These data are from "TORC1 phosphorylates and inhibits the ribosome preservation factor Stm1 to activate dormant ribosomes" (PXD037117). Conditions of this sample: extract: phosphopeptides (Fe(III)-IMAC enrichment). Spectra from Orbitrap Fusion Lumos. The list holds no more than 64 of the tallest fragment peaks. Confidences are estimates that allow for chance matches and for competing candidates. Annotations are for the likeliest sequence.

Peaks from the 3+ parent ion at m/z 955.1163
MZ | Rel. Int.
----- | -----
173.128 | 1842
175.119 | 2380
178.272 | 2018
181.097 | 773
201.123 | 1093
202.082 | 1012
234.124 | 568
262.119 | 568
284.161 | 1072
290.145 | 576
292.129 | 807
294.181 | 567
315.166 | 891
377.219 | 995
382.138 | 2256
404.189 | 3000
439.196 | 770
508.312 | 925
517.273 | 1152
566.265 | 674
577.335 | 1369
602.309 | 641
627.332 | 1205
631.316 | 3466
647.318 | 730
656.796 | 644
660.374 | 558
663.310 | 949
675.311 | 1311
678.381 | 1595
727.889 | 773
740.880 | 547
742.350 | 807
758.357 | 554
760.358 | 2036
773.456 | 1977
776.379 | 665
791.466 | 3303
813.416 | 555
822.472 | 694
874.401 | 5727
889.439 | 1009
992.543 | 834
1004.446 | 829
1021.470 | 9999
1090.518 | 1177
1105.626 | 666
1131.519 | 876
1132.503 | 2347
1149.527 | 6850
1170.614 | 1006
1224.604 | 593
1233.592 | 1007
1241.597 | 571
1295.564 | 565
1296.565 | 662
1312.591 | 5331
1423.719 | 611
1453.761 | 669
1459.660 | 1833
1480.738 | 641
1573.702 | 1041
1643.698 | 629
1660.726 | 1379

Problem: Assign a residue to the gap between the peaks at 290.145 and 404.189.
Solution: Gap 114.044: asparagine (N), residue mass 114.043.

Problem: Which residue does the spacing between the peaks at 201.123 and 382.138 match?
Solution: The gap equals 181.015 and corresponds to threonine (T) with phosphorylation, which has a residue mass of 181.014.

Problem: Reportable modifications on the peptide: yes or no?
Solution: Yep: phosphorylation on T3.

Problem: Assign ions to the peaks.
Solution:
m/z 175.119: y1 +R
m/z 290.145: y2 +D
m/z 404.189: y3 +N
m/z 517.273: y4 +I
m/z 631.316: y5 +N
m/z 760.358: y6 +E
m/z 874.401: y7 +N
m/z 1021.470: y8 +F
m/z 1149.527: y9 +Q
m/z 1312.591: y10 +Y
m/z 656.796: y10²⁺
m/z 1459.660: y11 +F
m/z 1573.702: y12 +N
m/z 1660.726: y13 +S
m/z 1241.597: y21²⁺
m/z 201.123: b2 +SI
m/z 382.138: b3 +T(ph)
m/z 675.311: b6 +PPV
m/z 889.439: b8 +TI
m/z 1090.518: b10 +SN
m/z 742.350: y6-H2O
m/z 1004.446: y8-NH3
m/z 1131.519: y9-H2O
m/z 1132.503: y9-NH3
m/z 566.265: y9-H2O²⁺
m/z 1295.564: y10-NH3
m/z 1643.698: y13-NH3
m/z 284.161: b3-H3PO4
m/z 577.335: b6-H3PO4
m/z 678.381: b7-H3PO4
m/z 791.466: b8-H3PO4
m/z 992.543: b10-H3PO4
m/z 1105.626: b11-H3PO4
m/z 1453.761: b14-H3PO4
m/z 173.128: a2
m/z 647.318: a6
m/z 202.082: internal-SN
m/z 234.124: internal-NF-CO
m/z 262.119: internal-NF
m/z 292.129: internal-YQ
m/z 294.181: internal-PPV
m/z 315.166: internal-ISN
m/z 439.196: internal-FYQ
m/z 508.312: internal-PPVTI
m/z 1296.565: y10-NH3 M+1

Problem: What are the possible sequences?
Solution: SIT(ph)PPVTISNLSNFYQFNENINDR
Probability: 0.95
Runners-up: none in contention